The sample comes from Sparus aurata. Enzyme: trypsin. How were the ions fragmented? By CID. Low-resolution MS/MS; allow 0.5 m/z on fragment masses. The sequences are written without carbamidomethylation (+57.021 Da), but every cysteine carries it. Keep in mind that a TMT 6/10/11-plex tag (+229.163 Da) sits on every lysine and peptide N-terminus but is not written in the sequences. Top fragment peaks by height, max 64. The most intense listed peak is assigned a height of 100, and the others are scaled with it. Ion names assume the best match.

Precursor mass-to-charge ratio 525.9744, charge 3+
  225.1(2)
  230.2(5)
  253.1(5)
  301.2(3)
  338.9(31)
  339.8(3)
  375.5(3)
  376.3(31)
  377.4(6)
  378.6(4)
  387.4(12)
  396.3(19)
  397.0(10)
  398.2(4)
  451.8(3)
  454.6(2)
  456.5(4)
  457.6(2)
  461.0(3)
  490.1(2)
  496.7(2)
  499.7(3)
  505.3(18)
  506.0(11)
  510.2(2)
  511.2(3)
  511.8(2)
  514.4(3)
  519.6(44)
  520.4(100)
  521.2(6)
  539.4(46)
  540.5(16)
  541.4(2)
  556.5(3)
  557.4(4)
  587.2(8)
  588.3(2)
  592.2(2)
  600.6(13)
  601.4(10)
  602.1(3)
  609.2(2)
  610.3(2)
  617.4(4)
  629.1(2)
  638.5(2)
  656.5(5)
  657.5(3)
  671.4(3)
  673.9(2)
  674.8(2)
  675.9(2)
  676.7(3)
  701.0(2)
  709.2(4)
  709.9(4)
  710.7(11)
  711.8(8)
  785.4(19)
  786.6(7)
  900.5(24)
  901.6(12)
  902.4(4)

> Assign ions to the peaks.
376.3: y1, 539.4: y2, 338.9: y3^2, 396.3: y4^2, 617.4: y8^2, 557.4: b3, 656.5: b4, 785.4: b5, 900.5: b6, 519.6: b7^2, 600.6: b8^2, 387.4: y4-H2O^2, 520.4: p-H2O^3, 377.4: y1 13C, 540.5: y2 13C, 657.5: b4 13C, 786.6: b5 13C, 901.6: b6 13C

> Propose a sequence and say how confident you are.
IITVEDHYK
P(correct): 99%

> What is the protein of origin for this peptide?
Transketolase (TKTL2, A0A671USA3), residues 565 to 573.

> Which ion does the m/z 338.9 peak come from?
That's y3^2 at m/z 338.9, in other words the last 3 residues (HYK), charge 2+.

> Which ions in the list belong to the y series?
y1, y2, y3, y4 and y8.

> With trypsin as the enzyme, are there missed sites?
Missed sites: 0.